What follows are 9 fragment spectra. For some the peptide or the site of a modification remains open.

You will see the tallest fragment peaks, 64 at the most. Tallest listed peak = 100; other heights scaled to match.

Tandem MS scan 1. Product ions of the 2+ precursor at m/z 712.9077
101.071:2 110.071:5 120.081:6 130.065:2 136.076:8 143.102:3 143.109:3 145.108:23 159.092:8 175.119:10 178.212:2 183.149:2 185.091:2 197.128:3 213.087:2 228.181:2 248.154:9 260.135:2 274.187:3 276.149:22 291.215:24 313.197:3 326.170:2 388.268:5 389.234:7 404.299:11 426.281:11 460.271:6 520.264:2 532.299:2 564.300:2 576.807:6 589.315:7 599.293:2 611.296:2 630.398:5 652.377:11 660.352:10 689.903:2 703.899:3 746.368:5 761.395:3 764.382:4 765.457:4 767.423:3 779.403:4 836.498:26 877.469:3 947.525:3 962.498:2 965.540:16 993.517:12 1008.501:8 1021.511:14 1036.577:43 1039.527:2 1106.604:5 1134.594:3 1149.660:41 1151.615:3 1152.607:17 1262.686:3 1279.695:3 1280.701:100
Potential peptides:
1) [iTRAQ4plex]-MIAEAIPELK[iTRAQ4plex], carrying a sodium ion in place of a proton (+21.982 Da) at an undetermined site | fairly confident
Protein match: Malate dehydrogenase, mitochondrial (Mdh2, P08249)
Taxon: Mus musculus
Annotated peaks: 291.215 = y1; 404.299 = y2; 652.377 = y4; 765.457 = y5; 836.498 = y6; 965.540 = y7; 1036.577 = y8; 1149.660 = y9; 276.149 = b1; 389.234 = b2; 460.271 = b3; 589.315 = b4; 660.352 = b5; 1021.511 = b8; 1134.594 = b9; 274.187 = y1-NH3; 947.525 = y7-H2O; 248.154 = a1; 993.517 = a8; 1106.604 = a9; 703.899 = precursor-H2O²⁺; 145.108 = tag ion

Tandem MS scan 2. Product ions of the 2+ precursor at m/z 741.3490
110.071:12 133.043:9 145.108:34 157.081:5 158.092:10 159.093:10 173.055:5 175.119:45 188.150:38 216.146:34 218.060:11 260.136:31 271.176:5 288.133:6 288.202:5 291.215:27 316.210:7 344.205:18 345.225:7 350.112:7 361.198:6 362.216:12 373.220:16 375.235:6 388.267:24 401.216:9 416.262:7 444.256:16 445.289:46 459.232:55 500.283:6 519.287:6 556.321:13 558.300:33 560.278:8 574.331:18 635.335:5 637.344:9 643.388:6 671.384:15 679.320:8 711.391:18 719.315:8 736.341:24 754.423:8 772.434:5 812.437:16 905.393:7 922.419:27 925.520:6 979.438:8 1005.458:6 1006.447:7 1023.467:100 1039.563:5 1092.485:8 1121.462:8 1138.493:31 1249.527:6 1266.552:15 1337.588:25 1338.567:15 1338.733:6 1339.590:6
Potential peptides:
1) [iTRAQ4plex]-AQN[Deamidated]TWGC[Carbamidomethyl]GSSLR | confident
Molecular formula: C58[13C]3H96N19[15N]O21S
Monoisotopic mass: 1480.6851 Da
Protein match: Prelamin-A/C (Lmna, P48678)
Taxon: Mus musculus
Annotated peaks: 175.119 = y1; 288.202 = y2; 375.235 = y3; 519.287 = y5; 679.320 = y6; 736.341 = y7; 922.419 = y8; 1023.467 = y9; 1138.493 = y10; 1266.552 = y11; 216.146 = b1; 344.205 = b2; 459.232 = b3; 560.278 = b4; 158.092 = y1-NH3; 271.176 = y2-NH3; 444.256 = y4-H2O; 719.315 = y7-NH3; 905.393 = y8-NH3; 1005.458 = y9-H2O; 1006.447 = y9-NH3; 1121.462 = y10-NH3; 1249.527 = y11-NH3; 188.150 = a1; 316.210 = a2; 218.060 = internal GC[Carbamidomethyl]; 288.133 = internal TW; 133.043 = immonium C(cam); 159.093 = immonium W; 145.108 = tag ion

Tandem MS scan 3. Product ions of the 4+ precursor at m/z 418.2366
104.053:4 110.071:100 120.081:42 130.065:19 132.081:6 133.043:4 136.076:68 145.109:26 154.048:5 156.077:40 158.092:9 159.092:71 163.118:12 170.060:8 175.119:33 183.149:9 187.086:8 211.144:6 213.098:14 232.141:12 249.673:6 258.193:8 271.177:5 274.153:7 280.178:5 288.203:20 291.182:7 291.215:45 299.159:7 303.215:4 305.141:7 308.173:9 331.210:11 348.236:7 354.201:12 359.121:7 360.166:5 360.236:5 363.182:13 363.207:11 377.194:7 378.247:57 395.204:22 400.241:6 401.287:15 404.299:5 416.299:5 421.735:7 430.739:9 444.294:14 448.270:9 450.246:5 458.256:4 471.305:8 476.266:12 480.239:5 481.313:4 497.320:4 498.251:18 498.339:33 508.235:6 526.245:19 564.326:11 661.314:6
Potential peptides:
1) [iTRAQ4plex]-SVLHSGYFHPLLR | confident
Molecular formula: C76[13C]3H120N21[15N]O18
Monoisotopic mass: 1668.9222 Da
Protein match: Delta-aminolevulinic acid dehydratase (Alad, P10518)
Taxon: Mus musculus
Termini: one end was not made by the enzyme
Annotated peaks: 175.119 = y1; 288.203 = y2; 401.287 = y3; 498.339 = y4; 249.673 = y4²⁺; 232.141 = b1; 331.210 = b2; 444.294 = b3; 291.182 = b4²⁺; 363.207 = b6²⁺; 158.092 = y1-NH3; 271.177 = y2-NH3; 481.313 = y4-NH3; 354.201 = b6-H2O²⁺; 303.215 = a2; 416.299 = a3; 183.149 = internal PL-CO; 211.144 = internal PL; 395.204 = internal LHSG; 110.071 = immonium H; 120.081 = immonium F; 136.076 = immonium Y; 145.109 = tag ion

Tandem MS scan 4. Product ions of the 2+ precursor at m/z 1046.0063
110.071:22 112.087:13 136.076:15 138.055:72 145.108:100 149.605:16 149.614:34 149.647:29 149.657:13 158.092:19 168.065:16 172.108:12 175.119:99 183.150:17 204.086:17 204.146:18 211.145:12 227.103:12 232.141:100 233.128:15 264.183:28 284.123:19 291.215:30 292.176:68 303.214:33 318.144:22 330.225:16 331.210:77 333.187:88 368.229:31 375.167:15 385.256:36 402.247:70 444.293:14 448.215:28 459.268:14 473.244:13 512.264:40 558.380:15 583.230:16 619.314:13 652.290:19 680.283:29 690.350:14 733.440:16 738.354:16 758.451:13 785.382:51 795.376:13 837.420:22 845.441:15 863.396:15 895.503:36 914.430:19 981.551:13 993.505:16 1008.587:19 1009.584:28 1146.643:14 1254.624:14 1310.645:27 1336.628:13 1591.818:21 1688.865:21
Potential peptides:
1) [iTRAQ4plex]-FYGPEGPYGVFAGRDASR picked at isotope +1 | leaning
Annotated peaks: 175.119 = y1; 333.187 = y3; 448.215 = y4; 292.176 = b1; 512.264 = b3; 738.354 = b5; 795.376 = b6; 158.092 = y1-NH3; 264.183 = a1; 284.123 = internal GPE; 318.144 = internal YGP; 375.167 = internal GPYG; 112.087 = immonium R-NH3; 136.076 = immonium Y; 145.108 = tag ion

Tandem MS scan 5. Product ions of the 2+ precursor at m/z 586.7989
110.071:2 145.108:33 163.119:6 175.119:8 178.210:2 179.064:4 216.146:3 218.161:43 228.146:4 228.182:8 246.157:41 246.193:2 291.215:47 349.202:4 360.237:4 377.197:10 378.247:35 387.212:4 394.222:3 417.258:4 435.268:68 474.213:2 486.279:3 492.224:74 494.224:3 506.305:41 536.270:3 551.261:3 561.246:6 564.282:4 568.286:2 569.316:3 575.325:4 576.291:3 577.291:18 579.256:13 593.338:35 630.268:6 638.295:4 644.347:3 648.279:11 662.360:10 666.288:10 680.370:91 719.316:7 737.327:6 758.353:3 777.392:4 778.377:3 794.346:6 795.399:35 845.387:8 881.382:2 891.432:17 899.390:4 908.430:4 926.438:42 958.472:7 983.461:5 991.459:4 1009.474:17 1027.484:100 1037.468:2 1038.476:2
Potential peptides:
1) [iTRAQ4plex]-TMDSSAGSK[iTRAQ4plex] picked at isotope +1 | confident
Molecular formula: C41[13C]6H82N12[15N]2O18S
Monoisotopic mass: 1170.5794 Da
Protein match: DnaJ homolog subfamily A member 3, mitochondrial (Dnaja3, Q99M87)
Taxon: Mus musculus
Annotated peaks: 291.215 = y1; 378.247 = y2; 435.268 = y3; 506.305 = y4; 593.338 = y5; 680.370 = y6; 795.399 = y7; 926.438 = y8; 246.157 = b1; 377.197 = b2; 492.224 = b3; 579.256 = b4; 666.288 = b5; 737.327 = b6; 794.346 = b7; 881.382 = b8; 360.237 = y2-H2O; 417.258 = y3-H2O; 575.325 = y5-H2O; 662.360 = y6-H2O; 777.392 = y7-H2O; 778.377 = y7-NH3; 908.430 = y8-H2O; 474.213 = b3-H2O; 561.246 = b4-H2O; 648.279 = b5-H2O; 719.316 = b6-H2O; 218.161 = a1; 349.202 = a2; 551.261 = a4; 638.295 = a5; 577.291 = precursor-H2O²⁺; 145.108 = tag ion

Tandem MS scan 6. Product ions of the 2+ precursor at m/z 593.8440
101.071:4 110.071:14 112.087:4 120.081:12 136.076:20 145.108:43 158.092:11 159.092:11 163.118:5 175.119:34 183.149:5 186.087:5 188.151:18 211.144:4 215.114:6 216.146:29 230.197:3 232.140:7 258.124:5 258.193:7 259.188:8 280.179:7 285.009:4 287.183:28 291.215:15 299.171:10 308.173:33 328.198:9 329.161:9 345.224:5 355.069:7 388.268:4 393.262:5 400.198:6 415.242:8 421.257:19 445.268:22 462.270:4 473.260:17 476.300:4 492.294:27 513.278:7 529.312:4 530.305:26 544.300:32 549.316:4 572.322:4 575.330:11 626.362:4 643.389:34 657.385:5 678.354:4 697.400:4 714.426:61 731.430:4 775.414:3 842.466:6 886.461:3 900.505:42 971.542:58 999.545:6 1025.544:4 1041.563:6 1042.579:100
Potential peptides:
1) [iTRAQ4plex]-AAWALGQLGR | confident
Molecular formula: C51[13C]3H87N16[15N]O13
Monoisotopic mass: 1185.6740 Da
Protein match: Sperm-associated antigen 6 (Spag6, Q9JLI7)
Taxon: Mus musculus
Termini: one end was not made by the enzyme
Annotated peaks: 175.119 = y1; 232.140 = y2; 345.224 = y3; 530.305 = y5; 643.389 = y6; 714.426 = y7; 900.505 = y8; 971.542 = y9; 216.146 = b1; 287.183 = b2; 473.260 = b3; 544.300 = b4; 657.385 = b5; 842.466 = b7; 158.092 = y1-NH3; 215.114 = y2-NH3; 328.198 = y3-NH3; 513.278 = y5-NH3; 626.362 = y6-NH3; 697.400 = y7-NH3; 188.151 = a1; 259.188 = a2; 445.268 = a3; 186.087 = internal GQ; 258.124 = internal AW; 299.171 = internal LGQ; 329.161 = internal AWA; 101.071 = immonium Q; 112.087 = immonium R-NH3; 159.092 = immonium W; 145.108 = tag ion

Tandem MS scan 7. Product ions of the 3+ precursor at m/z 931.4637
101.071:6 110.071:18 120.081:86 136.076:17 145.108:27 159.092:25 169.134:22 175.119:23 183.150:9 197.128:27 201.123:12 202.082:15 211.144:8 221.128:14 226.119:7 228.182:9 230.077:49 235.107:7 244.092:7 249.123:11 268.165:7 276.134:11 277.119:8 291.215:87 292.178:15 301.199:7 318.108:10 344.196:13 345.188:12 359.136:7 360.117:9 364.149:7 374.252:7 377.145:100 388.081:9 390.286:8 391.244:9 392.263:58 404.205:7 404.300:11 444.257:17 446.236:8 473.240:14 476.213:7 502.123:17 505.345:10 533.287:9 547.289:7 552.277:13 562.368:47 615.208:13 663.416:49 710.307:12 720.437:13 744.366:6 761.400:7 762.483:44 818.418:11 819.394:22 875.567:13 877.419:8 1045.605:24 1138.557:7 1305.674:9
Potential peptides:
1) NDFVPVFESSSNSMTFQIVTGLTK[iTRAQ4plex] | fairly confident
Molecular formula: C122[13C]3H194N29[15N]O40S
Monoisotopic mass: 2791.3860 Da
Protein match: CUB and zona pellucida-like domain-containing protein 1 (Cuzd1, P70412)
Taxon: Mus musculus
Annotated peaks: 291.215 = y1; 392.263 = y2; 505.345 = y3; 562.368 = y4; 663.416 = y5; 762.483 = y6; 875.567 = y7; 230.077 = b2; 377.145 = b3; 476.213 = b4; 374.252 = y2-H2O; 359.136 = b3-H2O; 360.117 = b3-NH3; 202.082 = a2; 169.134 = internal VP-CO; 197.128 = internal VP; 201.123 = internal VT; 221.128 = internal TF-CO; 249.123 = internal TF; 276.134 = internal FQ; 277.119 = internal FE; 344.196 = internal FVP; 364.149 = internal FES; 473.240 = internal PVFE; 101.071 = immonium Q; 120.081 = immonium F; 145.108 = tag ion

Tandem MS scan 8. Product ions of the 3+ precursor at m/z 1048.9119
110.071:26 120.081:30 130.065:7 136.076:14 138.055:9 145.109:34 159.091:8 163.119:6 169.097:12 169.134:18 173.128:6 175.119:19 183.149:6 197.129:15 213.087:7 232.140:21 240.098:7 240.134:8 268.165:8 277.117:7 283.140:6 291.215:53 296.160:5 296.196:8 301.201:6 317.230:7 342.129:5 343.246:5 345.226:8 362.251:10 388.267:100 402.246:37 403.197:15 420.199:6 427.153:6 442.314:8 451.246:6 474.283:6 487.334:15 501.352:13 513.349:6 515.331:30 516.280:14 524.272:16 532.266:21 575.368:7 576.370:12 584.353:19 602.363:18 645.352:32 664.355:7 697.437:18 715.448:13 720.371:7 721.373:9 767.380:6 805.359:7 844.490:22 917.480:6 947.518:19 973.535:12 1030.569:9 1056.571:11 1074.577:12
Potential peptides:
1) [iTRAQ4plex]-SLGLSLEETPVVFENVSFHQATILPK[iTRAQ4plex] picked at isotope +1 | fairly confident
Molecular formula: C139[13C]6H231N33[15N]2O42
Monoisotopic mass: 3142.7158 Da
Protein match: Fatty acid synthase (Fasn, P19096)
Taxon: Mus musculus
Annotated peaks: 291.215 = y1; 388.267 = y2; 501.352 = y3; 232.140 = b1; 345.226 = b2; 402.246 = b3; 515.331 = b4; 602.363 = b5; 715.448 = b6; 844.490 = b7; 973.535 = b8; 1074.577 = b9; 584.353 = b5-H2O; 697.437 = b6-H2O; 1056.571 = b9-H2O; 317.230 = a2; 487.334 = a4; 169.134 = internal PV-CO; 197.129 = internal PV; 277.117 = internal FE; 296.196 = internal PVV; 110.071 = immonium H; 120.081 = immonium F; 145.109 = tag ion

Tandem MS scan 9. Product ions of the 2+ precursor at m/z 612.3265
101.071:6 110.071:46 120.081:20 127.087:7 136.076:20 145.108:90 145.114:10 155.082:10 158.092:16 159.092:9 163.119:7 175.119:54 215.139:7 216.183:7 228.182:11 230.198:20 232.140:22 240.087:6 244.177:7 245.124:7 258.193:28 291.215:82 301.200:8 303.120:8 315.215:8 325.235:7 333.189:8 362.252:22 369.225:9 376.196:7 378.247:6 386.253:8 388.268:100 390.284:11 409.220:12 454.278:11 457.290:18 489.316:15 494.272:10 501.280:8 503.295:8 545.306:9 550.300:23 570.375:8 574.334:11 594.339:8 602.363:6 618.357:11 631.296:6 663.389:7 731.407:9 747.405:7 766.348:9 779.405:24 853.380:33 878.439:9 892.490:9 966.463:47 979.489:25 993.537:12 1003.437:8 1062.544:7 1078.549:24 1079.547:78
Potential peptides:
1) [iTRAQ4plex]-LLSNNEFSR | confident
Molecular formula: C50[13C]3H86N15[15N]O17
Monoisotopic mass: 1222.6428 Da
Protein match: Beta-galactosidase (Gm1110, Q0Q237)
Taxon: Mus musculus
Termini: one end was not made by the enzyme
Annotated peaks: 175.119 = y1; 409.220 = y3; 766.348 = y6; 853.380 = y7; 966.463 = y8; 258.193 = b1; 158.092 = y1-NH3; 245.124 = y2-NH3; 230.198 = a1; 120.081 = immonium F; 145.108 = tag ion

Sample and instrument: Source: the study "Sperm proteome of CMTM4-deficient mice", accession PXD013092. Species sampled: Mus musculus. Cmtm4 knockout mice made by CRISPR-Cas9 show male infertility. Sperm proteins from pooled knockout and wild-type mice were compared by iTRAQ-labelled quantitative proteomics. The sample: material: sperm; itraq mix: Cmtm4 knockout and wild type. Protein cleavage by trypsin. Which instrument? Q Exactive.